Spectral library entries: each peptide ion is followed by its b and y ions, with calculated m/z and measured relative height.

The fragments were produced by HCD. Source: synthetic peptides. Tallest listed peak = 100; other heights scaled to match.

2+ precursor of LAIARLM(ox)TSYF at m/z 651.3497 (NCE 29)
Mz:166.086, ab:63, assignment:y1
Mz:185.128, ab:57, assignment:b2
Mz:298.213, ab:10, assignment:b3
Mz:329.150, ab:79, assignment:y2
Mz:369.250, ab:3, assignment:b4
Mz:393.239, ab:7, assignment:b7++
Mz:416.182, ab:2, assignment:y3
Mz:443.763, ab:10, assignment:b8++
Mz:487.279, ab:11, assignment:b9++
Mz:517.229, ab:6, assignment:y4
Mz:525.351, ab:13, assignment:b5
Mz:568.810, ab:3, assignment:b10++
Mz:638.435, ab:11, assignment:b6
Mz:785.470, ab:38, assignment:b7
Mz:886.518, ab:24, assignment:b8
Mz:933.450, ab:9, assignment:y7
Mz:973.550, ab:100, assignment:b9
Mz:1004.487, ab:32, assignment:y8
Mz:1117.571, ab:34, assignment:y9
Mz:1136.613, ab:50, assignment:b10
Mz:1188.608, ab:14, assignment:y10

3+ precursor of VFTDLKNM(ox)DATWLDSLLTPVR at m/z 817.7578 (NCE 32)
Mz:175.119, ab:13, assignment:y1
Mz:247.144, ab:33, assignment:b2
Mz:348.192, ab:6, assignment:b3
Mz:371.240, ab:50, assignment:y3
Mz:463.219, ab:7, assignment:b4
Mz:472.288, ab:72, assignment:y4
Mz:540.755, ab:4, assignment:b9++
Mz:576.303, ab:7, assignment:b5
Mz:585.372, ab:83, assignment:y5
Mz:626.798, ab:7, assignment:b11++
Mz:698.456, ab:25, assignment:y6
Mz:704.398, ab:3, assignment:b6
Mz:719.837, ab:5, assignment:b12++
Mz:776.379, ab:1, assignment:b13++
Mz:785.488, ab:51, assignment:y7
Mz:818.441, ab:7, assignment:b7
Mz:877.409, ab:2, assignment:b15++
Mz:900.515, ab:100, assignment:y8
Mz:938.485, ab:1, assignment:y16++
Mz:965.476, ab:3, assignment:b8
Mz:995.027, ab:2, assignment:y17++
Mz:1013.599, ab:46, assignment:y9
Mz:1080.503, ab:4, assignment:b9
Mz:1103.065, ab:3, assignment:y19++
Mz:1151.540, ab:7, assignment:b10
Mz:1199.678, ab:17, assignment:y10
Mz:1252.588, ab:14, assignment:b11
Mz:1300.726, ab:8, assignment:y11
Mz:1371.763, ab:2, assignment:y12
Mz:1438.667, ab:3, assignment:b12
Mz:1747.868, ab:1, assignment:y15

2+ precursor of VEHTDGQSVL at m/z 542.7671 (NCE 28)
Mz:132.102, ab:34, assignment:y1
Mz:229.118, ab:1, assignment:b2
Mz:231.170, ab:19, assignment:y2
Mz:318.202, ab:3, assignment:y3
Mz:366.177, ab:6, assignment:b3
Mz:384.170, ab:9, assignment:b7++
Mz:427.686, ab:27, assignment:b8++
Mz:467.225, ab:6, assignment:b4
Mz:477.220, ab:3, assignment:b9++
Mz:582.252, ab:9, assignment:b5
Mz:639.273, ab:8, assignment:b6
Mz:767.332, ab:42, assignment:b7
Mz:854.364, ab:100, assignment:b8
Mz:856.416, ab:1, assignment:y8
Mz:953.432, ab:19, assignment:b9

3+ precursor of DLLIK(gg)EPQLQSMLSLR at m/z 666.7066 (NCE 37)
Mz:175.119, ab:35, assignment:y1
Mz:229.118, ab:100, assignment:b2
Mz:288.203, ab:7, assignment:y2
Mz:342.202, ab:44, assignment:b3
Mz:375.235, ab:20, assignment:y3
Mz:488.319, ab:28, assignment:y4
Mz:586.826, ab:18, assignment:y10++
Mz:619.360, ab:27, assignment:y5
Mz:706.392, ab:73, assignment:y6
Mz:834.450, ab:55, assignment:y7
Mz:885.501, ab:29, assignment:y14++
Mz:947.534, ab:39, assignment:y8
Mz:1172.646, ab:95, assignment:y10
Mz:1301.688, ab:23, assignment:y11